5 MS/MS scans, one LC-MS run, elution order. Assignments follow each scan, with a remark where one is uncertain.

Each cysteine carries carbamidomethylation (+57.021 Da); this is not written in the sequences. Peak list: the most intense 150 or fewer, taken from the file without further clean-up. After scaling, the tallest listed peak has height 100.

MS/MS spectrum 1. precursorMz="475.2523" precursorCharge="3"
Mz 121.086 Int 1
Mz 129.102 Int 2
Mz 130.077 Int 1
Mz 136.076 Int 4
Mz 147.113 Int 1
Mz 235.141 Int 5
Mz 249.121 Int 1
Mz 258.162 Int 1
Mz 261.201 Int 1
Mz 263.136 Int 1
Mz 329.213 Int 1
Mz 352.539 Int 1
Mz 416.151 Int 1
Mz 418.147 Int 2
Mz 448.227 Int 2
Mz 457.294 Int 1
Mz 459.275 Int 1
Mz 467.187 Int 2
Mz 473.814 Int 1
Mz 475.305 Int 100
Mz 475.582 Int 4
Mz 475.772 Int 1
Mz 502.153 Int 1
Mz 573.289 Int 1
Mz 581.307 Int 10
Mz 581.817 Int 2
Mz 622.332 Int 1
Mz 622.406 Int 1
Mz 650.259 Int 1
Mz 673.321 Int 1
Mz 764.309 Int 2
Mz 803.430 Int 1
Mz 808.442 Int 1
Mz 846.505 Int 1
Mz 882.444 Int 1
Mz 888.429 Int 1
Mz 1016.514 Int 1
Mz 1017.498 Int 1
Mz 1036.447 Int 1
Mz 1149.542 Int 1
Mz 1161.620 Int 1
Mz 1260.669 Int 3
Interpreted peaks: 147.113 [y1 +K], 846.505 [y7], 459.275 [y8(2+) +A], 1161.620 [y10 +DE], 581.307 [y10(2+)], 1260.669 [y11 +V], 263.136 [b2 +YV], 1036.447 [b9], 1149.542 [b10 +L], 129.102 [y1-H2O], 622.332 [y11-NH3(2+)], 235.141 [a2], 136.076 [imm(Y)]
Candidate peptides:
1) YVDEASKNELKK: confident, 99%
Molecular formula: C62H102N16O22
Mass error: -0.3 ppm
Backbone bonds with an ion: 7 of 11
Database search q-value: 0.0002

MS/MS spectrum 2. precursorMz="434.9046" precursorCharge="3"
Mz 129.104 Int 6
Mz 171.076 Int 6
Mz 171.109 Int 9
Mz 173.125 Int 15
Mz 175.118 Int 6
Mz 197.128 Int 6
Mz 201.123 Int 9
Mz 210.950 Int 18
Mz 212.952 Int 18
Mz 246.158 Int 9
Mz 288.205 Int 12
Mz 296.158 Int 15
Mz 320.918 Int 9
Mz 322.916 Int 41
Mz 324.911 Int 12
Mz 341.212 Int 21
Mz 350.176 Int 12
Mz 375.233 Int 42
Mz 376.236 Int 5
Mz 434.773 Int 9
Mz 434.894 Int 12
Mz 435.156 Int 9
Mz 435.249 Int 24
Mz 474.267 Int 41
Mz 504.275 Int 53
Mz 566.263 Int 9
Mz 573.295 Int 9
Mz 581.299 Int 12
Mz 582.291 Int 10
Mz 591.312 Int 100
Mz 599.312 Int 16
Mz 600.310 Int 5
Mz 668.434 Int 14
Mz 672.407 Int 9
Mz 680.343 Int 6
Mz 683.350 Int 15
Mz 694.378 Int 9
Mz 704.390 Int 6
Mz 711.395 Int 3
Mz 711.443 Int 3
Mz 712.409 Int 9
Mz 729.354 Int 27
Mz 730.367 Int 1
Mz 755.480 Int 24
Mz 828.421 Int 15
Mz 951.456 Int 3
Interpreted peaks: 175.118 [y1 +R], 288.205 [y2 +I], 375.233 [y3 +S], 504.275 [y4 +E], 591.312 [y5 +S], 296.158 [y5(2+)], 704.390 [y6 +L], 599.312 [b6], 573.295 [y5-H2O], 581.299 [b6-H2O], 582.291 [b6-NH3], 694.378 [b7-H2O], 201.123 [internal SL], 376.236 [y3 M+1], 600.310 [b6 M+1]
Candidate peptides:
1) VNQIGSLSESIR: confident, 99%
Molecular formula: C54H95N17O20
Mass error: -1.5 ppm
Backbone bonds with an ion: 6 of 11
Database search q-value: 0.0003

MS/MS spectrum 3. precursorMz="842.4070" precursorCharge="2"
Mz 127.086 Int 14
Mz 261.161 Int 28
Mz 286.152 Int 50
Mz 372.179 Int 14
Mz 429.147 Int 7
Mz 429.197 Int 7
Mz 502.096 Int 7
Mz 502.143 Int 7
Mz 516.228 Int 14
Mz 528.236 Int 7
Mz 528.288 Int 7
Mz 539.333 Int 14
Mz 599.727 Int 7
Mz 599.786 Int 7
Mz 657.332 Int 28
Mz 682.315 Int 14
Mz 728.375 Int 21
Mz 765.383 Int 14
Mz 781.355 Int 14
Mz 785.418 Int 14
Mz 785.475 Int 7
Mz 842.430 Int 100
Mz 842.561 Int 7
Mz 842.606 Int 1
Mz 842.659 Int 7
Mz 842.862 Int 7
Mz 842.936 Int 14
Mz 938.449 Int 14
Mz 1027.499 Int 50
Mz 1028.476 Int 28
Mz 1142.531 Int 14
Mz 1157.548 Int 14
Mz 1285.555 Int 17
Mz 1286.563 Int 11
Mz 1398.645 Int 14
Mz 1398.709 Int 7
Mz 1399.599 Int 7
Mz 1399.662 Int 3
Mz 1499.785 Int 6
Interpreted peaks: 728.375 [y7], 1027.499 [y10 +PSD], 1285.555 [y12 +EE], 1398.645 [y13 +I], 286.152 [b2 +VW], 528.288 [b4 +IE], 657.332 [b5 +E], 1286.563 [y12 M+1]
Candidate peptides:
1) VWIEEPSDPCPLGGK: fairly confident, 90%
Molecular formula: C75H114N18O24S
Mass error: +1.2 ppm
Backbone bonds with an ion: 5 of 14
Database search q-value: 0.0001

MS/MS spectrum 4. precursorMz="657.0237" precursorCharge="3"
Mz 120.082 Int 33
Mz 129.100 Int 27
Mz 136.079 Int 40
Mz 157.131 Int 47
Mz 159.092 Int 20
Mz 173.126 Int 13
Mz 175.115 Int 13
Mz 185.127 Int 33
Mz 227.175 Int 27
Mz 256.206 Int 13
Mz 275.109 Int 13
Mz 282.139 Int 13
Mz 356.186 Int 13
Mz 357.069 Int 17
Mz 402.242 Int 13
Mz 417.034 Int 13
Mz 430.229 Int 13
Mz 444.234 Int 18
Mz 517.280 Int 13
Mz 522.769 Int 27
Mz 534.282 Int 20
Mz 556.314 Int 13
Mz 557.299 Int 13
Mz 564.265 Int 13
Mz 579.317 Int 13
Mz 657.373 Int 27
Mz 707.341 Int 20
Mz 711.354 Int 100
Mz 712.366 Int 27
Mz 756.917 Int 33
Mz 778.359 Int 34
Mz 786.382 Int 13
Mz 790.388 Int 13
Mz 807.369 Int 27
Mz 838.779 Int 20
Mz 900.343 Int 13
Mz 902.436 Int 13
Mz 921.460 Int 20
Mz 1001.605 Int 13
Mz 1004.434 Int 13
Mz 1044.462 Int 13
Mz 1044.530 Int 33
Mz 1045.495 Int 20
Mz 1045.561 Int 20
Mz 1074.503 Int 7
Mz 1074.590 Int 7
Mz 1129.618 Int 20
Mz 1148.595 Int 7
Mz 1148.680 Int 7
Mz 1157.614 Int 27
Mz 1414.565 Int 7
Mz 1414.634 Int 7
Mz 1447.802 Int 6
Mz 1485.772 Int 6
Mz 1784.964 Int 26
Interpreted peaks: 711.354 [y6], 356.186 [y6(2+)], 1044.530 [y9 +GYL], 522.769 [y9(2+)], 1157.614 [y10 +L], 579.317 [y10(2+)], 1784.964 [y15], 185.127 [b2 +AL], 157.131 [a2], 136.079 [imm(Y)], 159.092 [imm(W)]
Candidate peptides:
1) ALSWQLLLGYLPTNHSR: fairly confident, 90%
Molecular formula: C91H141N25O24
Mass error: -4.5 ppm
Backbone bonds with an ion: 4 of 16
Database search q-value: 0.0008

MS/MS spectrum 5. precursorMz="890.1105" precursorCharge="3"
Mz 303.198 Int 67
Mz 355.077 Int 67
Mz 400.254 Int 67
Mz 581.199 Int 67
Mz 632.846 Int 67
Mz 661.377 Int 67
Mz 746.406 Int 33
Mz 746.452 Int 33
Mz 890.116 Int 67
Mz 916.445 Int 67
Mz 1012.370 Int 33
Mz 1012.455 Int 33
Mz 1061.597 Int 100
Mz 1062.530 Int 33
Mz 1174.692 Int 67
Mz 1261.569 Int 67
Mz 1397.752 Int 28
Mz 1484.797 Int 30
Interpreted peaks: 303.198 [y3 +GVK], 661.377 [y6 +NIM], 1061.597 [y10], 1174.692 [y11 +I], 890.116 [p(3+)]
Candidate peptides:
1) SSKPECIISSMNCISSIINIMGVK: tentative, 60%

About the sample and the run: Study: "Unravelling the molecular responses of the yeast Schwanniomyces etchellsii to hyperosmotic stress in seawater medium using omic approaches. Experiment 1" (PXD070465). Sample conditions: organism: Schwanniomyces etchellsii; strain: CECT 11406; material: yeast cells. Protein digestion was performed with trypsin. Which instrument? TripleTOF 6600+.